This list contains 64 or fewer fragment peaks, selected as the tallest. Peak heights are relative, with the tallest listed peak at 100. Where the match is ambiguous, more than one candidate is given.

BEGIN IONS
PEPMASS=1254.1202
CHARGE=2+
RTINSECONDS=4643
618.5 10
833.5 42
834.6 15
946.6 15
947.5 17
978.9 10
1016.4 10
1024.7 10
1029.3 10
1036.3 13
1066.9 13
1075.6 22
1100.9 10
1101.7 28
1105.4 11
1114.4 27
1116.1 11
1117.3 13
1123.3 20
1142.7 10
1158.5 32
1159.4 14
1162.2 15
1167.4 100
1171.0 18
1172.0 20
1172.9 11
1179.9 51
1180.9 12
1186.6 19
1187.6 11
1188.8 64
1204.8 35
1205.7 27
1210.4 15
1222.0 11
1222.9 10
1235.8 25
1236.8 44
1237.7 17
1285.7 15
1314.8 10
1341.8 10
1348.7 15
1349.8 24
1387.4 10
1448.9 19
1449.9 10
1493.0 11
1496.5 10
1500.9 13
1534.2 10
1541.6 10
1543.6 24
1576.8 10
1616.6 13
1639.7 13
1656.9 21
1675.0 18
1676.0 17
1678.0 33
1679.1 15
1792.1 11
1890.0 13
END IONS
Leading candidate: SSPNTETLTQMIEEISQKLNML
Confidence: almost certain
Lower-ranked matches: nothing close
Calculated mass: 2506.2295 Da | Matched intensity: 45% | Protein: UPF0435 protein YfkK (yfkK, O35019) | Location: 2-23 | Species: Bacillus subtilis | Cleavage: one end was not made by the enzyme | Order not fixed by the main ion series: P3-L8, M11-I12, S16-Q17, K18-M21
Fragment assignments:
- 618.5: y5
- 833.5: y7
- 834.6: y7 13C
- 946.6: y8
- 1075.6: y9
- 1167.4: y20++
- 1179.9: b21-H2O++
- 1188.8: b21++
- 1204.8: y10
- 1205.7: y10 13C
- 1285.7: b12-H2O
- 1448.9: y12
- 1449.9: y12 13C
- 1576.8: y13
- 1656.9: b15-H2O
- 1675.0: b15
- 1676.0: b15 13C
- 1678.0: y14
- 1679.1: y14 13C
- 1890.0: b17

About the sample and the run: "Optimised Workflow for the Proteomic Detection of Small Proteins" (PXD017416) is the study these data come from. The analysed material came from Bacillus subtilis subsp. subtilis str. 168. Sample details: strain: 168 trp+; material: cells (intracellular proteins); extract: Arg-C digest; method: LTQ Orbitrap Elite, CID. Tandem mass spectra were obtained by CID. Fragment tolerance: 0.5 m/z.